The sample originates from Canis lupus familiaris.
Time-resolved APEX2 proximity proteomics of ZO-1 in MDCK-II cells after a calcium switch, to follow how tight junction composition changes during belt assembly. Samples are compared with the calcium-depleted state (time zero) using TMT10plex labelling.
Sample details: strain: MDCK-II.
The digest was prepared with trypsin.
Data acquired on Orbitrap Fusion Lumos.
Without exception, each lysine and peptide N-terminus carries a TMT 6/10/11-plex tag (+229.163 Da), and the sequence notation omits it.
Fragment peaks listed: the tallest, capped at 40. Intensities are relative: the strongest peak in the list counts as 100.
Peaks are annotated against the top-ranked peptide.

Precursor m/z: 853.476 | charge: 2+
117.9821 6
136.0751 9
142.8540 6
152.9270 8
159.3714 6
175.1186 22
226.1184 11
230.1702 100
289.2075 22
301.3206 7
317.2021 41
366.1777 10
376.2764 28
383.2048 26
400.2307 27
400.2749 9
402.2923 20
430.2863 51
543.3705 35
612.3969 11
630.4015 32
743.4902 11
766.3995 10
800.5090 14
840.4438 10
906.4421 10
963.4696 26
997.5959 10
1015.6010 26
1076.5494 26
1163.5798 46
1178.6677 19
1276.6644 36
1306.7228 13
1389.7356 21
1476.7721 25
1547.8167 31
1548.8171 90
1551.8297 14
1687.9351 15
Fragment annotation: 175.12 y1; 400.23 y3; 906.44 y7; 963.47 y8; 1076.55 y9; 1163.58 y10; 1276.66 y11; 317.20 b1; 430.29 b2; 543.37 b3; 630.40 b4; 743.49 b5; 800.51 b6; 1015.60 b8; 1178.67 b9; 1306.72 b10; 383.20 y3-NH3; 612.40 b4-H2O; 997.60 b8-H2O; 289.21 a1; 402.29 a2; 226.12 internal QP; 136.08 Y immonium; 230.17 cleaved tag
Plausible peptides: {"SLLSLGSQYQPQR": "99%"}
Cleavages seen: 10 of 12; Species: Canis lupus; Neutral mass: 1704.937 Da; Specificity: one end was not made by the enzyme; Order not shown by the fragments: S7-Q8, P11-Q12